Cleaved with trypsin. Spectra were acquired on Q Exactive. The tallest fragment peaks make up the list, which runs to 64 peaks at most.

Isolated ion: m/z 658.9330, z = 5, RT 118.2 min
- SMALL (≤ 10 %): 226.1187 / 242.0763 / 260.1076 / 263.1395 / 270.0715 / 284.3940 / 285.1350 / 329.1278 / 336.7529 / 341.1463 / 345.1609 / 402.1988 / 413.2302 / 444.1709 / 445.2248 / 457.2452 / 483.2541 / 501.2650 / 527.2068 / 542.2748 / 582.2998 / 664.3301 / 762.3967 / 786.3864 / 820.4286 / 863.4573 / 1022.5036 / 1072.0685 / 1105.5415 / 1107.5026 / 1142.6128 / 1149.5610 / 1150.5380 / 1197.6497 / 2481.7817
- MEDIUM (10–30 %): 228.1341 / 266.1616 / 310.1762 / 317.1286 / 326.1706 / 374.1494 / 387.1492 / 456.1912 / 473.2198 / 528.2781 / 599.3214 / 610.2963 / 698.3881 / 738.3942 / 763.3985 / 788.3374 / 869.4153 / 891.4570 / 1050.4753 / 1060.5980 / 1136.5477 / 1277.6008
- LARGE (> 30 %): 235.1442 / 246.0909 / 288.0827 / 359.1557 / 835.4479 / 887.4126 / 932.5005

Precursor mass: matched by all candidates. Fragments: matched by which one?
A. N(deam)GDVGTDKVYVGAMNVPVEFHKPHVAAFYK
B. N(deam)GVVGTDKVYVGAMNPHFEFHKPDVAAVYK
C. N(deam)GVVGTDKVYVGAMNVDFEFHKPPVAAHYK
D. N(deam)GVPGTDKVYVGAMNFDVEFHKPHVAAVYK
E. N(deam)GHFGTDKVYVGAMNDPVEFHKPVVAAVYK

Option A: N(deam)GDVGTDKVYVGAMNVPVEFHKPHVAAFYK.

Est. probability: 98%
Annotation:
internal VGA: 228.1341
internal VY-CO: 235.1442
internal MN: 246.0909
internal GAM: 260.1076
internal VY: 263.1395
internal HK: 266.1616
b3-H2O: 270.0715
internal FH: 285.1350
b3: 288.0827
y2: 310.1762
internal AMN: 317.1286
internal PVE: 326.1706
internal MNV: 345.1609
a4: 359.1557
internal GAMN: 374.1494
b4: 387.1492
internal GTDK: 402.1988
internal FHK: 413.2302
b5: 444.1709
y3: 457.2452
b6-H2O: 527.2068
y4: 528.2781
internal EFHK: 542.2748
y5: 599.3214
internal PVEFH: 610.2963
y6: 698.3881
internal PVEFHK: 738.3942
b8: 788.3374
y7: 835.4479
b9: 887.4126
y8: 932.5005
b10: 1050.4753
y9: 1060.5980
y10: 1197.6497
b13: 1277.6008